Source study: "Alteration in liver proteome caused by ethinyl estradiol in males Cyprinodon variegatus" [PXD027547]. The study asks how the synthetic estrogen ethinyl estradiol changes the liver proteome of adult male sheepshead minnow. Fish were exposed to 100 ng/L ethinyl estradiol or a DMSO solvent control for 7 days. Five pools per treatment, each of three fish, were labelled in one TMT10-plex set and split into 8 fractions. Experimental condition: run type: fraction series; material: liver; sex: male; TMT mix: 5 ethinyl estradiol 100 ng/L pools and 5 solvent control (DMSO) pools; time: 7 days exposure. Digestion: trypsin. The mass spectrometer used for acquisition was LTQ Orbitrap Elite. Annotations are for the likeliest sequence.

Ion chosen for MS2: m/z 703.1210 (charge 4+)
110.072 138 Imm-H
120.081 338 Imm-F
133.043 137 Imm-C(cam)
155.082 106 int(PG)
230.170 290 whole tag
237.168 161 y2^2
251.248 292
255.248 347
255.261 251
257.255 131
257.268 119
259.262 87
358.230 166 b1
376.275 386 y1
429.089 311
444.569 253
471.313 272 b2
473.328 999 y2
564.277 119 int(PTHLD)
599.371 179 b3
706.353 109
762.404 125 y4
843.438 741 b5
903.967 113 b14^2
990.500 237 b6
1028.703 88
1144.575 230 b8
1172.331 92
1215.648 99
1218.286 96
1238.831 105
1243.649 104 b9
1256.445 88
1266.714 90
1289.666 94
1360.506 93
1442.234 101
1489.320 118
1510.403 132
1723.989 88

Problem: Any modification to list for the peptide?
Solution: Yes, as follows: a TMT 6/10/11-plex tag on the N-terminus, carbamidomethylation on C19 and a TMT 6/10/11-plex tag on K21.

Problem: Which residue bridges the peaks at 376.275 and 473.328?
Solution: Difference 97.053, in line with proline (P) (residue mass 97.053).

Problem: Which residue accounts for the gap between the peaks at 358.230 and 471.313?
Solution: The gap is 113.083, which matches leucine or isoleucine (L/I), residue mass 113.084.

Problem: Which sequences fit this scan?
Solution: [+229.1629]-QIQEDFPGVPTHLDAAVEC[+57.0215]PK[+229.1629]
Est. probability: 99%

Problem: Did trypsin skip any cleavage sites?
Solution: None were missed.

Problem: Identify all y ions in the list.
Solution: y1, y2 and y4.